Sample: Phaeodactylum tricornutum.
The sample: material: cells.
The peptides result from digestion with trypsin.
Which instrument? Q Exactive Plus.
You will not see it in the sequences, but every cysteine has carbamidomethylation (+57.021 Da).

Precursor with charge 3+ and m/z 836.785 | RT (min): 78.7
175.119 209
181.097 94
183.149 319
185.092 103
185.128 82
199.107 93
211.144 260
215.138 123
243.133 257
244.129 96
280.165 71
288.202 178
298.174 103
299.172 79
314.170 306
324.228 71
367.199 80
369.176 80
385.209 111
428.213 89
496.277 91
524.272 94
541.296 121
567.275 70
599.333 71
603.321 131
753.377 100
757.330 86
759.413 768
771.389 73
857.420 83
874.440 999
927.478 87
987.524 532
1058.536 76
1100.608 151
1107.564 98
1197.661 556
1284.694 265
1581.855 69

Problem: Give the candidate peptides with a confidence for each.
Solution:
* LEALNPTTSPTVSPLLN[+0.9840]GVWELR (very high)

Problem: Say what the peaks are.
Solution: 175.119 = y1; 181.097 = int PT-H2O; 183.149 = int PL-CO; 185.092 = int SP; 185.128 = int AL; 199.107 = int PT; 211.144 = int PL; 215.138 = a2; 243.133 = b2; 280.165 = int PTV-H2O; 288.202 = y2; 298.174 = int PTV; 299.172 = int ALN; 314.170 = b3; 324.228 = int PLL; 385.209 = int SPTV; 428.213 = int EALN; 496.277 = int PLLN[+0.9840]G; 524.272 = b5-NH3; 541.296 = b5; 599.333 = y10²⁺; 603.321 = y4; 759.413 = y6; 857.420 = y7-NH3; 874.440 = y7; 927.478 = b9; 987.524 = y8; 1100.608 = y9; 1107.564 = b11-H2O; 1197.661 = y10; 1284.694 = y11; 1581.855 = y14

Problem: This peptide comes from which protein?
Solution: Plastid lipid-associated protein/fibrillin conserved domain-containing protein (PTTT1_LOCUS11711, A0A8J9S553), residues 121 to 143.

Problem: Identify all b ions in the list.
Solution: b2, b3, b5 and b9.